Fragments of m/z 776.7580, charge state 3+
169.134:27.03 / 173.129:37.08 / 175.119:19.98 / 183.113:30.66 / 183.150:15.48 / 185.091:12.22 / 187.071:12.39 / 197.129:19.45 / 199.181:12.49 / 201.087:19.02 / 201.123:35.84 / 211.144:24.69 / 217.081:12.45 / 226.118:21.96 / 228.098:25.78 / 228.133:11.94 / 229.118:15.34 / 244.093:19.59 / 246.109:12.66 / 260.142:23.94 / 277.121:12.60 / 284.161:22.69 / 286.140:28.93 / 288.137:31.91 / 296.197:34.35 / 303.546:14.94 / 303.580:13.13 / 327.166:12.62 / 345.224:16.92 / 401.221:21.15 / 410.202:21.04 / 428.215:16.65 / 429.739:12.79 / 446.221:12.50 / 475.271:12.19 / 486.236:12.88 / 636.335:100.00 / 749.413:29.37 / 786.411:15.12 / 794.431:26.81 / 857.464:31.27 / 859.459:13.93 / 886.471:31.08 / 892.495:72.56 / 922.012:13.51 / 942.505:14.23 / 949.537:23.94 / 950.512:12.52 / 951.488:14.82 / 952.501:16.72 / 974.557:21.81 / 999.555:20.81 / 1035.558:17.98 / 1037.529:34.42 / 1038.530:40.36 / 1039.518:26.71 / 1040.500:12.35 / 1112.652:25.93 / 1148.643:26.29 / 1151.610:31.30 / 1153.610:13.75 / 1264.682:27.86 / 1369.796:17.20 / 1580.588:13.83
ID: VTTGSVPVSMASVIIHIPQYTK - 0.90
Modifications: none; Calculated monoisotopic mass: 2327.2559 Da; Cleavages seen: 10 of 21; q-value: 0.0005; Taxon: Bos taurus; Order not fixed by the main ion series: V1-T2, T3-S5, P7-V8, S9-M10, A11-V13, P18-K22
Interpreted peaks: 173.129 is a2 | 183.113 is b2-H2O | 201.123 is b2 | 228.098 is internal TGS-H2O | 246.109 is internal TGS | 284.161 is b3-H2O | 296.197 is internal VPV | 428.215 is b5-H2O | 446.221 is b5 | 486.236 is internal PVSMA | 636.335 is y5 | 749.413 is y6 | 794.431 is y14^2+ | 886.471 is y7 | 892.495 is y16^2+ | 950.512 is b19-H2O^2+ | 999.555 is y8 | 1112.652 is y9 | 1369.796 is y12

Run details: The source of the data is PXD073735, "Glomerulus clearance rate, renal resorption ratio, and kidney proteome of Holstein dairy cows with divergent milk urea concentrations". This one is from Bos taurus. Sample details: strain: German Holstein; material: kidney cortex and medulla; medium: total mixed ration, 15% crude protein. Digest: trypsin. Which instrument? Q Exactive HF.